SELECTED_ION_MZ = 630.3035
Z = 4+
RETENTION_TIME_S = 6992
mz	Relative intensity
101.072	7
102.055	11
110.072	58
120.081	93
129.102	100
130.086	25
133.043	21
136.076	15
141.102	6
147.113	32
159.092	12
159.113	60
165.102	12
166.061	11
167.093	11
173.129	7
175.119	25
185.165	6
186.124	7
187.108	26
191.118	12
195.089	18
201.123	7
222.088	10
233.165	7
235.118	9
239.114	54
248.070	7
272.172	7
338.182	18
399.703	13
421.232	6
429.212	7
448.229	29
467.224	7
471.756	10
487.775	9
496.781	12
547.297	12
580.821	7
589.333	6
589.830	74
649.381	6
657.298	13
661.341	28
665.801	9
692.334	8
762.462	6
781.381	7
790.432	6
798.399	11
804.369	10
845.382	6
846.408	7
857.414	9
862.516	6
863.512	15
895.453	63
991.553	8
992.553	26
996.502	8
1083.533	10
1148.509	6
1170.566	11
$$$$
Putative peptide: THVEKDFIAFC(cam)SSTPHNVSWR 99%
Modified residues: carbamidomethylation on C11
Chemical formula: C112H164N32O33S
Calculated monoisotopic mass: 2517.1859 Da
Precursor error: -0.4 ppm
Intensity explained: 54%
Backbone bonds with an ion: 14 of 20
Species: Homo sapiens
Residues the ladder does not order: T1-H2, K5-F7, I8-F10, S19-W20
Peak labels:
ion	m/z
imm E	102.055
imm H	110.072
imm F	120.081
imm C(cam)	133.043
imm W	159.092
int. VS-CO	159.113
y1	175.119
int. VS	187.108
int. PH	235.118
b2	239.114
int. C(cam)S	248.070
b3	338.182
y6++	399.703
b7++	429.212
y3	448.229
b4	467.224
y4	547.297
y5	661.341
y11++	665.801
b6-H2O	692.334
y6-NH3	781.381
y6	798.399
b7	857.414
y7	895.453
y8	996.502
y9	1083.533
y10	1170.566

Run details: The sample was prepared from Homo sapiens. The protein sample was treated with trypsin for digestion. Fragment ions were generated by HCD.